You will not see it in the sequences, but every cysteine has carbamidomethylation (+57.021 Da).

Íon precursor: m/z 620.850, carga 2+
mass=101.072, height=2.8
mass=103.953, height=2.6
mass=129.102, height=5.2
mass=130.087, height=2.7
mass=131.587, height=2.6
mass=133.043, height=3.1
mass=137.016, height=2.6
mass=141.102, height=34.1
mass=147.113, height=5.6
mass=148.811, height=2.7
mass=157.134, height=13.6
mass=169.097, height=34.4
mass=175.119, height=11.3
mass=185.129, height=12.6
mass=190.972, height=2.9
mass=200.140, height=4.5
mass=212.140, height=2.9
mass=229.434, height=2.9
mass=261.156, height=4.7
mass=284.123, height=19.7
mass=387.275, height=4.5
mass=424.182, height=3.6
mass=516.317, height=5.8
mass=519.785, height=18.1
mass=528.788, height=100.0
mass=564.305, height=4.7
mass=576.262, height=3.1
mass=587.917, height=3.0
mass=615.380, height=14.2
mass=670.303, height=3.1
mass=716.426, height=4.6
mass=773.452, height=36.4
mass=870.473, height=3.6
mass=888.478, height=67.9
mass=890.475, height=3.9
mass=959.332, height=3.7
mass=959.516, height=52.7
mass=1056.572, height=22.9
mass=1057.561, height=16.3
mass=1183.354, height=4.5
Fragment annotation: 175.119: y1; 387.275: y3; 516.317: y4; 615.380: y5; 716.426: y6; 773.452: y7; 888.478: y8; 959.516: y9; 1056.572: y10; 528.788: y10++; 564.305: y11++; 185.129: b2; 870.473: y8-H2O; 519.785: y10-H2O++; 157.134: a2; 141.102: int. AP-CO; 169.097: int. AP; 284.123: int. PAD
Likeliest peptide: LAPADGTVELVR, probability 0.99
Mods: none | Explained intensity: 84% | Bonds covered: 10 of 11 | Protein match: Thymidine phosphorylase (TYMP, P19971) | Protein positions: 382-393 | Measured neutral mass: 1239.685 Da

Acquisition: Sample from Homo sapiens. Recorded for this sample: method: Q Exactive, LC-MS/MS. Fragmentation was carried out by HCD.